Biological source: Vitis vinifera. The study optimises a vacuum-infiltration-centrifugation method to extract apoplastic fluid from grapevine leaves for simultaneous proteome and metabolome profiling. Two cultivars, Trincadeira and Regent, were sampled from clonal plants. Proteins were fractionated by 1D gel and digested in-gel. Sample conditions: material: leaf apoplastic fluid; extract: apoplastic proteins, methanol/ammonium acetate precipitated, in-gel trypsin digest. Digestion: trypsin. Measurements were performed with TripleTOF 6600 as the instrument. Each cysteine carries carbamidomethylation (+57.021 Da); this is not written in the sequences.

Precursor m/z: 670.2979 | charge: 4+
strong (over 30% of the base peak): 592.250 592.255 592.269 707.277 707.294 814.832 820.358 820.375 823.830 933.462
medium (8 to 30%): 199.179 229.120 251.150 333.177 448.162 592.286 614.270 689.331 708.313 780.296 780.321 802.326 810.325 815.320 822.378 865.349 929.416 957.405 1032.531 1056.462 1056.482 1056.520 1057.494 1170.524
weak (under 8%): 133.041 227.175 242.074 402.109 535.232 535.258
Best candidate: LHFHDCFVNGCDGSVLLDGSDGEK
ID confidence: 0.99
Other candidates: none found
Modifications: only the fixed ones; Chemical formula: C113H168N32O40S2; Error: +3.3 ppm; Explained intensity: 59%; Cleavages seen: 15 of 23; Precursor neutral mass: 2677.162 Da
Peaks accounted for: 133.041 = C(cam) immonium, 199.179 = internal LL-CO, 227.175 = internal LL, 229.120 = internal LD, 251.150 = b2, 333.177 = y3, 535.232 = y5, 535.258 = b4, 592.255 = y6, 614.270 = b10^2, 707.277 = y7, 780.321 = b13^2, 802.326 = y8-H2O, 810.325 = b6, 814.832 = b14-H2O^2, 815.320 = b14-NH3^2, 820.375 = y8, 823.830 = b14^2, 929.416 = a7, 933.462 = y9, 957.405 = b7, 1032.531 = y10, 1056.462 = b8, 1170.524 = b9